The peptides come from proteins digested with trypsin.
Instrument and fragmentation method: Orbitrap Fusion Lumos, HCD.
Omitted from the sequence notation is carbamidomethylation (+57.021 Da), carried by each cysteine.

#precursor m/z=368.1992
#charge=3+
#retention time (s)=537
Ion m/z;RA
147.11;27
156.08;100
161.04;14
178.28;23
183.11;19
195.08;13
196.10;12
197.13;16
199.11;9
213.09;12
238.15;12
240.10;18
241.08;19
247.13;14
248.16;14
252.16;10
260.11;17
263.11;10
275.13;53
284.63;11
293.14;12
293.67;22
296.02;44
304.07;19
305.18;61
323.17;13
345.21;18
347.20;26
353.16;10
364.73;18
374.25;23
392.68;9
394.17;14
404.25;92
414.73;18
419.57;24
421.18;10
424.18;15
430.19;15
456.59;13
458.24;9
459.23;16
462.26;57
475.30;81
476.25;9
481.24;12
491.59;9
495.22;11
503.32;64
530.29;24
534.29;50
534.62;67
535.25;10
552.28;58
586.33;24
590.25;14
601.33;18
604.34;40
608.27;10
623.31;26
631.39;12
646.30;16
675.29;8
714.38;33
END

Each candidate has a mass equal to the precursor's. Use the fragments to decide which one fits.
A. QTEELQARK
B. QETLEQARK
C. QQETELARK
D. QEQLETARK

D, i.e. QEQLETARK. Matched ions (b and y): 2 for A, 2 for B, 2 for C and 5 for D.

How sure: 95%
Identified fragments: 147.11 y1, 238.15 y4^2, 240.10 b2-18, 241.08 b2-17, 293.67 y5-18^2, 374.25 y3, 414.73 y7-17^2, 475.30 y4, 481.24 b4-18, 586.33 y5-18, 604.34 y5